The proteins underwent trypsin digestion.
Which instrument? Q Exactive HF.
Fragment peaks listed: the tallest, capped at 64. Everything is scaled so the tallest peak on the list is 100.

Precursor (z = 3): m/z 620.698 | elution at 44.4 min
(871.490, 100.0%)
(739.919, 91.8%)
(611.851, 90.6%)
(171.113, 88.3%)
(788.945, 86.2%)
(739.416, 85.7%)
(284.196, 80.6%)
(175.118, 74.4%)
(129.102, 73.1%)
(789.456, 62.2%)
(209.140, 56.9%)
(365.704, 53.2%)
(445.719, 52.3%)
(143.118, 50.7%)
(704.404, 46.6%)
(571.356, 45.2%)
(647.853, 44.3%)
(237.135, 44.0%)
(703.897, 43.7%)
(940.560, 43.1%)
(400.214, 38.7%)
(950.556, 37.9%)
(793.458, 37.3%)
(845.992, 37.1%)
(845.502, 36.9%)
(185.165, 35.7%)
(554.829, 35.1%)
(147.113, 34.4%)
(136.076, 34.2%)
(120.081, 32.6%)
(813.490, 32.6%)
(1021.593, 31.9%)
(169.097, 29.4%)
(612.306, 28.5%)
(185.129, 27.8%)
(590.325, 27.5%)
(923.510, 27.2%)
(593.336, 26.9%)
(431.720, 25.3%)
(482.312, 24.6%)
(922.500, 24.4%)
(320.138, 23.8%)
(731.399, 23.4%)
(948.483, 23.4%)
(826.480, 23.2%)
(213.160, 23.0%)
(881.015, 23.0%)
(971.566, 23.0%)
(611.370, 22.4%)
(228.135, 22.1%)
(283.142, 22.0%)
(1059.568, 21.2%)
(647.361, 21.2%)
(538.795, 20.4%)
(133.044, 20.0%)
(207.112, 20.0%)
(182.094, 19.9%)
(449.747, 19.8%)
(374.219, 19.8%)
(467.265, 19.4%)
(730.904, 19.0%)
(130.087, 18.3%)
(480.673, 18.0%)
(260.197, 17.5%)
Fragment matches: 175.12 [y1], 571.36 [y5], 813.49 [y7], 950.56 [y8], 1021.59 [y9], 590.33 [y11^2+], 647.36 [y12^2+], 703.90 [y13^2+], 739.42 [y14^2+], 788.95 [y15^2+], 845.50 [y16^2+], 881.02 [y17^2+], 171.11 [b2], 284.20 [b3], 467.27 [y8-17^2+], 730.90 [y14-17^2+], 143.12 [a2], 704.40 [y13^2+ iso1], 739.92 [y14^2+ iso1]
Peptide call: VALVALNSAAHNKPSLVR [confident, 99%]
Calculated monoisotopic mass: 1859.0741 Da
Cleavages seen: 12 of 17
Neutral mass: 1859.072 Da